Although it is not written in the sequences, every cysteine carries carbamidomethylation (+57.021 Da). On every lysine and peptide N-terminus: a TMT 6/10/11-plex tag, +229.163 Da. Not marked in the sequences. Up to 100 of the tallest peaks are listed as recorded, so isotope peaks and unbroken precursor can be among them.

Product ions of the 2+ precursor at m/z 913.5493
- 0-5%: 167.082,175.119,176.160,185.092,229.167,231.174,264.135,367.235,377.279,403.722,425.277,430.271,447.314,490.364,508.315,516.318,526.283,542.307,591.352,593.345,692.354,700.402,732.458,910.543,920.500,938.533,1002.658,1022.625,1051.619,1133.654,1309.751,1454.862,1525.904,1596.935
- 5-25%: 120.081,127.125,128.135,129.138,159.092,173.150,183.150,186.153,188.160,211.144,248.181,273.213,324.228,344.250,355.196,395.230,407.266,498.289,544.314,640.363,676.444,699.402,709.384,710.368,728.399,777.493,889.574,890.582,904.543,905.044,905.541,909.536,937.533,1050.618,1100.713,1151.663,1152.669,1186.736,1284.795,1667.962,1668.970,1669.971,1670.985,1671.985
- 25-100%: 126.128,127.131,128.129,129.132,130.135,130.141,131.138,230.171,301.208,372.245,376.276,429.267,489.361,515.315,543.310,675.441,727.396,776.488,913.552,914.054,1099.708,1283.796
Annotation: y1 +K = 376.276, y2 +L = 489.361, y3 +W = 675.441, y4 +T = 776.488, y5 +L = 889.574, y6 +I = 1002.658, y7 +P = 1099.708, y8 +S = 1186.736, y9 +P = 1283.796, y11 +GN = 1454.862, y12 +A = 1525.904, b1 +A = 301.208, b2 +A = 372.245, b3 +G = 429.267, b4 +N = 543.310, b5 +P = 640.363, b6 +S = 727.396, b8 +PI = 937.533, b9 +L = 1050.618, b10 +T = 1151.663, b4-NH3 = 526.283, b6-H2O = 709.384, b6-NH3 = 710.368, b8-NH3 = 920.500, b10-H2O = 1133.654, a1 = 273.213, a2 = 344.250, a4 = 515.315, a6 = 699.402, a8 = 909.536, a9 = 1022.625, precursor-H2O^2 = 904.543, precursor-NH3^2 = 905.044, precursor^2 = 913.552, internal PS-H2O = 167.082, internal PI-CO = 183.150, internal PS = 185.092, internal PI = 211.144, internal PIL = 324.228, internal PSPI = 395.230, internal PILT = 425.277, internal PSPIL = 508.315, imm(W) = 159.092, tag ion = 230.171, reporter ion = 126.128, reporter ion = 127.125, reporter ion = 127.131, reporter ion = 128.129, reporter ion = 128.135, reporter ion = 129.132, reporter ion = 129.138, reporter ion = 130.135, reporter ion = 130.141, reporter ion = 131.138, tag ion M+1 = 231.174, y1 M+1 = 377.279, b3 M+1 = 430.271, y2 M+1 = 490.364, a4 M+1 = 516.318, b4 M+1 = 544.314, y3 M+1 = 676.444, a6 M+1 = 700.402, b6 M+1 = 728.399, y4 M+1 = 777.493, y5 M+1 = 890.582, precursor-NH3^2 M+1 = 905.541, a8 M+1 = 910.543, precursor^2 M+1 = 914.054, b8 M+1 = 938.533, b9 M+1 = 1051.619, y7 M+1 = 1100.713, b10 M+1 = 1152.669, y9 M+1 = 1284.795
Match: AAGNPSPILTWLK 0.99
Chemical formula: C80[13C]8H142N18[15N]2O21; Calculated mass: 1825.0867 Da; Precursor mass error: -1.5 ppm; Backbone bonds with an ion: 12 of 12; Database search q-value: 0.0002; Source protein: Hemicentin-1 (HMCN1, Q96RW7); Protein's organism: Homo sapiens; Measured neutral mass: 1825.084 Da; Residues whose order the peaks leave open: none

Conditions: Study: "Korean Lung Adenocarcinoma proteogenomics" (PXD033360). The specimen is from Homo sapiens. Experimental condition: material: lung tissue; clinical group: never-smoker lung adenocarcinoma without EGFR or ALK alteration; extract: tryptic peptides, high-pH reversed-phase fraction, global proteome; fraction: 1. The proteins were cleaved with trypsin. Spectra were recorded on Q Exactive using HCD fragmentation.